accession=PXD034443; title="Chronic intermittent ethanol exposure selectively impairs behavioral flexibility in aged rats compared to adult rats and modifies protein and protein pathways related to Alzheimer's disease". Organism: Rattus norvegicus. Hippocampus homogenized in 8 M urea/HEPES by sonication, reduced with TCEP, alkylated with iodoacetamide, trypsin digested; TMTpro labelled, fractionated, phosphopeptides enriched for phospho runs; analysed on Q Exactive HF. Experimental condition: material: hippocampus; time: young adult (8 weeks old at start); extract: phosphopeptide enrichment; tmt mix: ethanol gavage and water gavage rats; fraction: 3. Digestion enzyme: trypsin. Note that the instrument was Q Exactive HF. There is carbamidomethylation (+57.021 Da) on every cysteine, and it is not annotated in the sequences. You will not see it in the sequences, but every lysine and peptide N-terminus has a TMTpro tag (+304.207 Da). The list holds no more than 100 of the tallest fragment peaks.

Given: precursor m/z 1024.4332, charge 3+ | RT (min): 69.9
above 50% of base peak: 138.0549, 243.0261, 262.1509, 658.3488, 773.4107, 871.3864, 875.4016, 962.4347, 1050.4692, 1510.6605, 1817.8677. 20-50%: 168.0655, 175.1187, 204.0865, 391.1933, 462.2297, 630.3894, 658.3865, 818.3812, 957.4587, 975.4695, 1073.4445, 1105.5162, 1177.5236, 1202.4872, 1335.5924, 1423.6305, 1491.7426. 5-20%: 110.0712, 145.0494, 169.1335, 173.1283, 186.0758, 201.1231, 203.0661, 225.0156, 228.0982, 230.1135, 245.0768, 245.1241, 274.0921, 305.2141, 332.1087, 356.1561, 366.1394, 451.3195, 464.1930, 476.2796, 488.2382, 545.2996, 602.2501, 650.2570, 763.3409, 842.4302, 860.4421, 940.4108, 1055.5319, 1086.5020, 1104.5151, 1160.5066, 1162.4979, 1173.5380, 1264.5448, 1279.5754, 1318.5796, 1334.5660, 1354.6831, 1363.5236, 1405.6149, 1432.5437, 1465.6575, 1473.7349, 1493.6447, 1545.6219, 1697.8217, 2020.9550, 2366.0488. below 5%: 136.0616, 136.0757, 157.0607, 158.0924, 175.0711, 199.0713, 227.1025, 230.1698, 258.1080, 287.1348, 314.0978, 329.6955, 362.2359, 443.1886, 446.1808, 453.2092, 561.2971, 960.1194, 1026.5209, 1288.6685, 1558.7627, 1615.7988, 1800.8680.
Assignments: 175.1187 [y1 +R], 262.1509 [y2 +S], 391.1933 [y3 +E], 462.2297 [y4 +A], 561.2971 [y5 +V], 658.3488 [y6 +P], 818.3812 [y7 +C], 875.4016 [y8 +G], 962.4347 [y9 +S], 1177.5236 [y11 +QS], 1335.5924 [y13 +GT], 362.2359 [b1 +G], 476.2796 [b2 +N], 871.3864 [b5 +S(ph)LD], 1073.4445 [b7 +SD], 1202.4872 [b8 +E], 158.0924 [y1-NH3], 245.1241 [y2-NH3], 1160.5066 [y11-NH3], 545.2996 [b3-H3PO4], 658.3865 [b4-H3PO4], 773.4107 [b5-H3PO4], 860.4421 [b6-H3PO4], 940.4108 [b6-H2O], 975.4695 [b7-H3PO4], 1104.5151 [b8-H3PO4], 1264.5448 [b9-H3PO4], 157.0607 [internal SS-H2O], 173.1283 [internal SL-CO], 175.0711 [internal SS], 201.1231 [internal SL], 203.0661 [internal DS], 230.1135 [internal TQ], 245.0768 [internal DE], 287.1348 [internal GTQ], 314.0978 [internal SDE-H2O], 332.1087 [internal SDE], 305.2141 [tag ion]
Proposed sequence: GNS(ph)LDSDECSLSSGTQSSGCPVAESR [0.99]
Mods: phosphorylation on S3 | Calculated monoisotopic mass: 3070.2817 Da | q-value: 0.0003 | From protein: TIAM Rac1 associated GEF 2 (Tiam2, D3ZMS5) | Measured neutral mass: 3070.278 Da